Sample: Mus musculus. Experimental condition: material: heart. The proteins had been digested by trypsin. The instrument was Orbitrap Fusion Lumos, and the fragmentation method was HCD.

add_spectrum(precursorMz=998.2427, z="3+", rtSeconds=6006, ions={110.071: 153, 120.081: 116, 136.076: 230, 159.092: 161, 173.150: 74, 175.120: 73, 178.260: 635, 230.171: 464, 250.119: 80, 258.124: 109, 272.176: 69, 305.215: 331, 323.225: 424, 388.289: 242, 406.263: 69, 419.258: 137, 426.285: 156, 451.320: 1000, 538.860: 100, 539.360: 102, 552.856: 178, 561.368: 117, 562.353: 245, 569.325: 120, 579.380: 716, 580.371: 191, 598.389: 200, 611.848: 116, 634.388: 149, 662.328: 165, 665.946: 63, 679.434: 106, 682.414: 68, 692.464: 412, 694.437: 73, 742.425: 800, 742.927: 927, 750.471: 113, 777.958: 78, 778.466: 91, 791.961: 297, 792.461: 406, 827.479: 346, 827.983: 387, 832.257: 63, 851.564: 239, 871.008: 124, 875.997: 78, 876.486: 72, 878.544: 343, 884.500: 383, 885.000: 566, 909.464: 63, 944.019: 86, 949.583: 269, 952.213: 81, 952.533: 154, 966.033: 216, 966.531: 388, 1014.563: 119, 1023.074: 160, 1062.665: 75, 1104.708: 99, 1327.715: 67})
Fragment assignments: 451.320 -> y1; 579.380 -> y2; 692.464 -> y3; 878.544 -> y4; 949.583 -> y5; 1062.665 -> y6; 419.258 -> b1; 851.564 -> b2; 426.285 -> b2++; 1104.708 -> b5; 552.856 -> b5++; 634.388 -> b6++; 742.425 -> b8++; 791.961 -> b9++; 827.479 -> b10++; 884.500 -> b11++; 966.033 -> b12++; 561.368 -> y2-H2O; 562.353 -> y2-NH3; 258.124 -> internal-AW; 136.076 -> Y immonium; 159.092 -> W immonium; 305.215 -> whole tag; 742.927 -> b8++ isotope; 792.461 -> b9++ isotope; 827.983 -> b10++ isotope; 885.000 -> b11++ isotope; 966.531 -> b12++ isotope
Top hit: [+304.2071]-NK[+304.2071]PGVYTDVANYLAWIQK[+304.2071] (prob. 0.99)
Modifications: a TMTpro tag on the N-terminus, a TMTpro tag on K2 and a TMTpro tag on K18
Elemental formula: C121[13C]21H221N27[15N]6O36
Mass error: +2.0 ppm
Cleavages seen: 14 of 17
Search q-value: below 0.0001
From protein: Coagulation factor XII (F12, Q80YC5)
Neutral mass: 2991.706 Da